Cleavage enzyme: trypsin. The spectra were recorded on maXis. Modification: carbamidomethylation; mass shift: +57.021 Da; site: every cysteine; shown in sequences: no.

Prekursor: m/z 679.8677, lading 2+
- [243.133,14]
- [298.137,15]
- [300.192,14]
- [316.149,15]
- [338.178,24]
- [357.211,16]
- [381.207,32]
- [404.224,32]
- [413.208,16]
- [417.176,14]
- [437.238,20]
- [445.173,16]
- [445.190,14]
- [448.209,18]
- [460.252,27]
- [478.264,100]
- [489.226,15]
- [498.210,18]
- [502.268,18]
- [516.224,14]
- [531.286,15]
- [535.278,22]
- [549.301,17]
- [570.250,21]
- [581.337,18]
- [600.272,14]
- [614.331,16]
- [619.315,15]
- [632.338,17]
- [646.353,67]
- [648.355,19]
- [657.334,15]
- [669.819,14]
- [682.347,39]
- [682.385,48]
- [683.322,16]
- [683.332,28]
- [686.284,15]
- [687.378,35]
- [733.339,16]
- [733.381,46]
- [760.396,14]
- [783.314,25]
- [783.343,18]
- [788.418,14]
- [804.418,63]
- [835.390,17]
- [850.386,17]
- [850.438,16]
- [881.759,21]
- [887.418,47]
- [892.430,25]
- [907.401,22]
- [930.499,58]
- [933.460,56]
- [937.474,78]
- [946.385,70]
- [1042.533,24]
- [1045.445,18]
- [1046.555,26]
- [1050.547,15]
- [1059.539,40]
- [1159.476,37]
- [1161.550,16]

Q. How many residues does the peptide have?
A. 13 residues.

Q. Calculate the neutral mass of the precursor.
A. 1357.721 Da, i.e. (m/z − 1.00728) × 2.

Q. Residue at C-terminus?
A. Lysine (K).

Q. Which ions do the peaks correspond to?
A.
- 381.207: y3
- 478.264: y4
- 549.301: y5
- 646.353: y6
- 760.396: y7
- 437.238: y8²⁺
- 930.499: y9
- 1059.539: y10
- 300.192: b3
- 460.252: y4-H2O

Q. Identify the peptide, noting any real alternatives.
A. VSLEGLNPAPAYK
Estimated probability: 99%